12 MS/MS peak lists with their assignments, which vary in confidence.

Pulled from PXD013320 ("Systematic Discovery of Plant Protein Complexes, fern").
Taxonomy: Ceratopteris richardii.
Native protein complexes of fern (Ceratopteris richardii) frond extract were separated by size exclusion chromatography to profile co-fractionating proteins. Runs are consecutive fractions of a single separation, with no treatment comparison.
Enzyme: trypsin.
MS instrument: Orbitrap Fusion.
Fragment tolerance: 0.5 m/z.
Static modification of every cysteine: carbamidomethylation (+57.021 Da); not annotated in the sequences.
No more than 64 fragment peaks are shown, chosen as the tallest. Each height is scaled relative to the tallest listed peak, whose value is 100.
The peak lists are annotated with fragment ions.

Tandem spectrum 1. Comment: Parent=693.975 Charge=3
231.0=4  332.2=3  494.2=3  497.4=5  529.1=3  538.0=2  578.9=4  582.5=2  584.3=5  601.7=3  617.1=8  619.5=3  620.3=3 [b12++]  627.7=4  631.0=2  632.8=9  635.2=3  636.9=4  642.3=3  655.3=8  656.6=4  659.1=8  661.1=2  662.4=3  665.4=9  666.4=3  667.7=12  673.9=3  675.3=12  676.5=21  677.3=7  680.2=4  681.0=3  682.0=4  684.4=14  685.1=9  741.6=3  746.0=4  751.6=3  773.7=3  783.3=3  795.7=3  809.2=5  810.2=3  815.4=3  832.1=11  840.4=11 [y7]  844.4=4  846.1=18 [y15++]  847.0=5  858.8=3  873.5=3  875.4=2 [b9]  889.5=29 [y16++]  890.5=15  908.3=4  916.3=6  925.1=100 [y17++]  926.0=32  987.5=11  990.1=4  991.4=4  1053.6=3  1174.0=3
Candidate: VMASGSQDVNHLDENYDGK selected as M+1 (90%)
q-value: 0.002
Source protein: Oxidoreductase (KP509_33G032900, A0A8T2QPW6)

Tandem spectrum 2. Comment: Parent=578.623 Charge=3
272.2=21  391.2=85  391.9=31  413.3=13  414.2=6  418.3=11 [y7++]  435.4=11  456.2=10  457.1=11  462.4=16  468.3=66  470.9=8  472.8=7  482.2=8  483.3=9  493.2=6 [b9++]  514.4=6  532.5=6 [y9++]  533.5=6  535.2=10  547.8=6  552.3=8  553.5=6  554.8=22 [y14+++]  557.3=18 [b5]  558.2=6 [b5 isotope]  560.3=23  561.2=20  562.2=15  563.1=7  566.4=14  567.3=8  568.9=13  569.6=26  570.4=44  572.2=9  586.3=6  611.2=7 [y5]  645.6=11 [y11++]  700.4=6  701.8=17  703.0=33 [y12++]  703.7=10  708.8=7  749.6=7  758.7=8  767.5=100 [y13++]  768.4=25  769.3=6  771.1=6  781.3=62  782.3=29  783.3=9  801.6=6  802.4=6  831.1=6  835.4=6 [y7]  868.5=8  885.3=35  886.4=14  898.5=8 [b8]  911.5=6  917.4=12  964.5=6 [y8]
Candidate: AKEDLIVESHDASYR selected as M+1 (99%)
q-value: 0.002
Source protein: Allene oxide synthase (KP509_07G099700, A0A8T2UHV9)

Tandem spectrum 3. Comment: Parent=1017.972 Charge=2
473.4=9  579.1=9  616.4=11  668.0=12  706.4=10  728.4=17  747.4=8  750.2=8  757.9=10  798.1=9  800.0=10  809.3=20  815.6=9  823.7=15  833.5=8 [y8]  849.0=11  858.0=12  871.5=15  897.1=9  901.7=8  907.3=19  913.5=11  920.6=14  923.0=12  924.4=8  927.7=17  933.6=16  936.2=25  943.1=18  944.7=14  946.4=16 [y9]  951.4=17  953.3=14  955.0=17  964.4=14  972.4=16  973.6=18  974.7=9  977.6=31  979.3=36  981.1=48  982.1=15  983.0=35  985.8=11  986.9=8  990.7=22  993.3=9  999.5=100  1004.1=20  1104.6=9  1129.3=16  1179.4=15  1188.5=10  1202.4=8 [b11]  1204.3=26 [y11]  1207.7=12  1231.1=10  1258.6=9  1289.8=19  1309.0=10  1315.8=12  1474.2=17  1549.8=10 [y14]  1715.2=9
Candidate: LGLSN(+0.98)ESEEELSEGSPQTK (55%)

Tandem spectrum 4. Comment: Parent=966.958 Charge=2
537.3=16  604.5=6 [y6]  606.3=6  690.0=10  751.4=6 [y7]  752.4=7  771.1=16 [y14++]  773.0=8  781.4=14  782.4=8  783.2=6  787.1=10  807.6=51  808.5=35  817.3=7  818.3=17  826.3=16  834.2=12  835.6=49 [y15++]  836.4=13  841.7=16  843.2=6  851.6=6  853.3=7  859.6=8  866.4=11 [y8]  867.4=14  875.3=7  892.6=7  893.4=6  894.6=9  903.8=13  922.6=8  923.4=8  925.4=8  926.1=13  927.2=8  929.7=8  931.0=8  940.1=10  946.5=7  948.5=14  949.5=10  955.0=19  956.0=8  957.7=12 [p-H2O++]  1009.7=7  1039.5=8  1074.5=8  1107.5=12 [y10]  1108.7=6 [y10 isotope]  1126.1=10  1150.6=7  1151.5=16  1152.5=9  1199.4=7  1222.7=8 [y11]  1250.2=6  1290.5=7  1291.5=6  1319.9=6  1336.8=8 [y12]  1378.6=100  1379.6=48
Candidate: FDEGFNDLKDFASEAVK selected as M+1 (99%)
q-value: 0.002
Source protein: Protein disulfide-isomerase (KP509_01G011100, A0A8T2VI33)

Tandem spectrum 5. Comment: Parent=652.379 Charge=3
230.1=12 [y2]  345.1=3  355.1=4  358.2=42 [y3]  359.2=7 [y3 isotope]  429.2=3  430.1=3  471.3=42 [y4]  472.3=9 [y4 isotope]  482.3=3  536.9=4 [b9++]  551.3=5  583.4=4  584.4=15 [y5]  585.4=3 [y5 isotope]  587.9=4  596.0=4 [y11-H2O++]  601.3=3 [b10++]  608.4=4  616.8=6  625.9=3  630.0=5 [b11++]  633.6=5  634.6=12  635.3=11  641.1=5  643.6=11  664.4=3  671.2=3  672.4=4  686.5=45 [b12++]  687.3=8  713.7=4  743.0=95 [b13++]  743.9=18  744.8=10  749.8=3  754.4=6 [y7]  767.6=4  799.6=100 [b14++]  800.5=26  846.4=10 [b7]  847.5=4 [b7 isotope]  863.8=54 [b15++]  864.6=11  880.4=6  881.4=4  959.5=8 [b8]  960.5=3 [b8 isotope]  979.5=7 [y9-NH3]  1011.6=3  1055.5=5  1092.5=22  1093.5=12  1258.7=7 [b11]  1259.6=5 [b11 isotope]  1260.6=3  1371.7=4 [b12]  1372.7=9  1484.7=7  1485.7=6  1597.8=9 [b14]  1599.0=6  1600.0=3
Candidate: LLNEYNVILEGILLKPN (99%)
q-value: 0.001
Source protein: Fructose-bisphosphate aldolase (KP509_21G074600, A0A8T2SEK4)

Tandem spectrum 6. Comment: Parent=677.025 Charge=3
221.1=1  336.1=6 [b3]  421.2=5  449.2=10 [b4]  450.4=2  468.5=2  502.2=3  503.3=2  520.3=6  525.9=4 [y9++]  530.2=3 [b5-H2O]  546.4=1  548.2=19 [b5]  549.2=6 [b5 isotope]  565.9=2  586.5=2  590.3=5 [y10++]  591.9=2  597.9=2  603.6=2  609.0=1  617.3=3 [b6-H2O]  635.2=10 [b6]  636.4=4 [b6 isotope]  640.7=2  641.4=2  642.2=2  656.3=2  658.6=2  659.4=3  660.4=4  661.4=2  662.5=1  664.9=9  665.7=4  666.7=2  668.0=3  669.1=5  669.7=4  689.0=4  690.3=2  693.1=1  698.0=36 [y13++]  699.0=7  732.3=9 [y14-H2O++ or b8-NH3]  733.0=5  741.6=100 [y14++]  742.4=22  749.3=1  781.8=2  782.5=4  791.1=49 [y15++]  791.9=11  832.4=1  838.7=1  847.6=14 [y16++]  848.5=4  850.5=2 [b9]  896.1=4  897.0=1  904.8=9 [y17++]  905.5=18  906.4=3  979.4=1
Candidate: GYDLVSGGTEN(+0.98)HLVLVNLK (80%); or GYDLVSGGTENHLVLVN(+0.98)LK (15%)
The fragments leave the site open.
Source protein: Serine hydroxymethyltransferase (KP509_28G027700, A0A8T2RCT2)

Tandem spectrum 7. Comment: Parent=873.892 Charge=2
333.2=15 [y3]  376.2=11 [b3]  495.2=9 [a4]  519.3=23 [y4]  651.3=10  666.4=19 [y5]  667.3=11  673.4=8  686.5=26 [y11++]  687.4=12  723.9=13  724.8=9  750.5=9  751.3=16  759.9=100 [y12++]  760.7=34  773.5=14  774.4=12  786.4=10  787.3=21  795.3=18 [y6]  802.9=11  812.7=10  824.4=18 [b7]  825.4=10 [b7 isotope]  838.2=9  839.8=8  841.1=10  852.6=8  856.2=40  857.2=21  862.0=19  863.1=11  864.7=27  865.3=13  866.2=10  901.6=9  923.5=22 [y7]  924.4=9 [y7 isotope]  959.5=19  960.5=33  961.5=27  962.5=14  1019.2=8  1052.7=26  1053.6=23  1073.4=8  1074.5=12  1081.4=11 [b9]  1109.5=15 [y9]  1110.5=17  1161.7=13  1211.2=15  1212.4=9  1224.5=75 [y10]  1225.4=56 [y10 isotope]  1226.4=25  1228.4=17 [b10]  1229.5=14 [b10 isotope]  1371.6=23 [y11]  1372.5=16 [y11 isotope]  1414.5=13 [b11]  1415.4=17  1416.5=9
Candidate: VEFFN(+0.98)GEQEFWASR (95%)
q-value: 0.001
Source protein: Uncharacterized protein (KP509_30G051600, A0A8T2R2D8)

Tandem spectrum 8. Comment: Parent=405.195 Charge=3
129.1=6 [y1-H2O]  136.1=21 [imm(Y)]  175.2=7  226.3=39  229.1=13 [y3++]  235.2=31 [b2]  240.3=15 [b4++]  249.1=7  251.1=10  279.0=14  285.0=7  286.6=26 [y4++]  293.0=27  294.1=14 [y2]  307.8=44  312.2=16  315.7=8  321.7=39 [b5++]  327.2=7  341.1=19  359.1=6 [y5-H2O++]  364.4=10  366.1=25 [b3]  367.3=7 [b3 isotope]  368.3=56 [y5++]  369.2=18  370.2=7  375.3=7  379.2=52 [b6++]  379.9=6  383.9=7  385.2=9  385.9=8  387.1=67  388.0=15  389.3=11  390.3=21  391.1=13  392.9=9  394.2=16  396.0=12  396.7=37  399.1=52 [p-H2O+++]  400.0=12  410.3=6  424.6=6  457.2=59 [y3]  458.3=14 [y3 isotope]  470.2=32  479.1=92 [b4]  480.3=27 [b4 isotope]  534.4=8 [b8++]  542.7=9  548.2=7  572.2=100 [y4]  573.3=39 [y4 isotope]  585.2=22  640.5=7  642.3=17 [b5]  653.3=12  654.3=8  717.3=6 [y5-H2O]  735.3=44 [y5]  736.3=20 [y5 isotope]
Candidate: PHMLYDYFK (99%)
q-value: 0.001
Source protein: glutamate synthase (ferredoxin) (KP509_38G027700, A0A8T2Q2J3)

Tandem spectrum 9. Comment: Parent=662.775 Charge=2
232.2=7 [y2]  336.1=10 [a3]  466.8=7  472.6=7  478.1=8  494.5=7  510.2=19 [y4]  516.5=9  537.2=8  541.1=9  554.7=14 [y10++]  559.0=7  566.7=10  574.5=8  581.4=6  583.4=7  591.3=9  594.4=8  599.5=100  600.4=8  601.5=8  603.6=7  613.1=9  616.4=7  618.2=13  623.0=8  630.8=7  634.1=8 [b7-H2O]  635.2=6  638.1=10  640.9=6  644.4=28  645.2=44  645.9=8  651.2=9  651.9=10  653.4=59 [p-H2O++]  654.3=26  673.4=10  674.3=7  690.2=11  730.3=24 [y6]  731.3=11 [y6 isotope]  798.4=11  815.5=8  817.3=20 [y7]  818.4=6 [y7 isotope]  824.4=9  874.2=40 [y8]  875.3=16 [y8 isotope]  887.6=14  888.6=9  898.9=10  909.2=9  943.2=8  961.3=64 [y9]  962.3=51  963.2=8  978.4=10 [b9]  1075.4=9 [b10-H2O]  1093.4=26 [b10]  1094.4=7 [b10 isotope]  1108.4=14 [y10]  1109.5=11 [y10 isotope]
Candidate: TN(+0.98)FSGSGYYDGR (95%)
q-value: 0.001
Source protein: Ribulose bisphosphate carboxylase small subunit, chloroplastic (RBCS, A0A8T2U4L6)

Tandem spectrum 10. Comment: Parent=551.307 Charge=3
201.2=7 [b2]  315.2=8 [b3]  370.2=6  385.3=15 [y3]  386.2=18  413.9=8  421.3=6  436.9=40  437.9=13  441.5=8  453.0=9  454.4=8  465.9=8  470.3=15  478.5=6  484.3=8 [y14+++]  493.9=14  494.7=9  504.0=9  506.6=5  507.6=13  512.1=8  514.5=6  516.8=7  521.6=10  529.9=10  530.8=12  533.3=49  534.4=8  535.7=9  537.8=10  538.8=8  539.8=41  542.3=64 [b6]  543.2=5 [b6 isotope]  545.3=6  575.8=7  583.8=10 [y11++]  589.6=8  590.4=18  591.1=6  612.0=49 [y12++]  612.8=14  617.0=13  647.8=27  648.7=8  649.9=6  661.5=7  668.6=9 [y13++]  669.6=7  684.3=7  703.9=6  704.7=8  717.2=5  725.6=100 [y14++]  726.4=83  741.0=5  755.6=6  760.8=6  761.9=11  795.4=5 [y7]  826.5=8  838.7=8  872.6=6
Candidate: TVNIGGVTIGSEHPIR selected as M+2 (99%)
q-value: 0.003
Source protein: 4-hydroxy-3-methylbut-2-en-1-yl diphosphate synthase (ferredoxin), chloroplastic (KP509_17G077300, A0A8T2SWD7)

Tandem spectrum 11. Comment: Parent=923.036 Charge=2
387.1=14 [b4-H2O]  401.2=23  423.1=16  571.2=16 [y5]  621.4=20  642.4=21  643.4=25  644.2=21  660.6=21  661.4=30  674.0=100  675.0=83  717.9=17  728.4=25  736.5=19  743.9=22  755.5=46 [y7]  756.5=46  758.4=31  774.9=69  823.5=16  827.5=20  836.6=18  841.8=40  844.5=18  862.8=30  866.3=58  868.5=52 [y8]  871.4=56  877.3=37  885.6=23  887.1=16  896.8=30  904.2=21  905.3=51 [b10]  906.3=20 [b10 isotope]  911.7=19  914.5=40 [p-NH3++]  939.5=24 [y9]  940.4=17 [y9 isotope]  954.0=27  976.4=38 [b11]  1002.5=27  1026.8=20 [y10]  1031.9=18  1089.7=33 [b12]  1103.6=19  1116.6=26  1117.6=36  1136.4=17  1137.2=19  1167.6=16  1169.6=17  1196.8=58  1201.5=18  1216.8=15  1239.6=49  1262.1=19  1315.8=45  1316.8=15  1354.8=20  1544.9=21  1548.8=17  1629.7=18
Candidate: YAVASALAASAIPSLVLAR selected as M+1 (35%)

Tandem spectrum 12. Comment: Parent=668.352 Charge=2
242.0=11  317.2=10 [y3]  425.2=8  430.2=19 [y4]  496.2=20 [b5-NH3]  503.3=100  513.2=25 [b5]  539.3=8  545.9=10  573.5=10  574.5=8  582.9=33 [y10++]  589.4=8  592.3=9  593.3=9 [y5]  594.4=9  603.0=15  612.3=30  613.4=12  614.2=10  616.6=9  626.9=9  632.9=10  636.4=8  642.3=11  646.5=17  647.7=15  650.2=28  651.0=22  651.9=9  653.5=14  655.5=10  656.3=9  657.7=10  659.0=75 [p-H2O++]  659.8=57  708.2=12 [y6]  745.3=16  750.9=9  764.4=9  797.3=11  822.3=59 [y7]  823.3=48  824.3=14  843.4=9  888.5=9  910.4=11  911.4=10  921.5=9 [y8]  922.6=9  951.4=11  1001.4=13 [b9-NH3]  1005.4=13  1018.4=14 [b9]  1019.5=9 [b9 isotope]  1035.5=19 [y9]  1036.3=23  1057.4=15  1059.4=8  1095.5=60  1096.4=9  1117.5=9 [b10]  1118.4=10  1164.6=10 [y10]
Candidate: GIENVNDYIVAK selected as M+1 (99%)
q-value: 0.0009
Source protein: valine--tRNA ligase (KP509_08G062000, A0A8T2U657)